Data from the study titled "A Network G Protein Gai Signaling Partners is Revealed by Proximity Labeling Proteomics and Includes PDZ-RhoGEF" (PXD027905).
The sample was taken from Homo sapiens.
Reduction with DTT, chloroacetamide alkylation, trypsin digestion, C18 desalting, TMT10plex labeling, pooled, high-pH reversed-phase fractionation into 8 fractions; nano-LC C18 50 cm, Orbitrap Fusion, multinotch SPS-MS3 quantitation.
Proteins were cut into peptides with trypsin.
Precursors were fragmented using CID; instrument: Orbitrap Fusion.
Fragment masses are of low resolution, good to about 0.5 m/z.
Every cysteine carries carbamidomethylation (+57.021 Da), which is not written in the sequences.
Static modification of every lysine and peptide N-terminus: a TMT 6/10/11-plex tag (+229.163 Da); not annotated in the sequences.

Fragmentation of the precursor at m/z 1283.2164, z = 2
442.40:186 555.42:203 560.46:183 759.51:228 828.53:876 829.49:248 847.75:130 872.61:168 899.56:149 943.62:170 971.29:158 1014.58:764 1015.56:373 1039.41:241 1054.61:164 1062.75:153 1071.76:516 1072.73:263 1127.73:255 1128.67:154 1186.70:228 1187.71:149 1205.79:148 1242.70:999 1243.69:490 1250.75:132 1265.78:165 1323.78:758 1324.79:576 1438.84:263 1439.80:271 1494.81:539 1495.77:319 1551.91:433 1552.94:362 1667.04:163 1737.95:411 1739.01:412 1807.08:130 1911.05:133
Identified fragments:
| m/z | ion |
|---|---|
| 442.40 | b2 |
| 555.42 | b3 |
| 560.46 | y3 |
| 759.51 | y5 |
| 828.53 | b6 |
| 829.49 | b6 M+1 |
| 847.75 | b14^2 |
| 872.61 | y6 |
| 899.56 | b7 |
| 943.62 | y7 |
| 1014.58 | b8 |
| 1015.56 | b8 M+1 |
| 1054.61 | y8-NH3 |
| 1062.75 | y18^2 |
| 1071.76 | y8 |
| 1072.73 | y8 M+1 |
| 1127.73 | b9 |
| 1128.67 | b9 M+1 |
| 1186.70 | y9 |
| 1187.71 | y9 M+1 |
| 1242.70 | b10 |
| 1243.69 | b10 M+1 |
| 1323.78 | y10 |
| 1324.79 | y10 M+1 |
| 1438.84 | y11 |
| 1439.80 | y11 M+1 |
| 1494.81 | b12 |
| 1495.77 | b12 M+1 |
| 1551.91 | y12 |
| 1552.94 | y12 M+1 |
| 1667.04 | y13 |
| 1737.95 | y14 |
| 1739.01 | y14 M+1 |
| 1807.08 | b15 |
Top candidate: IVITGDADIDHDQALAQAIK
Match confidence: almost certain
Molecular formula: C107[13C]8H191N27[15N]2O36; Monoisotopic mass: 2564.4216 Da; Precursor mass error: -1.3 ppm; Bond coverage: 13 of 19; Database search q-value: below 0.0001; Protein match: Band 4.1-like protein 3 (EPB41L3, Q9Y2J2); Location: 1039-1058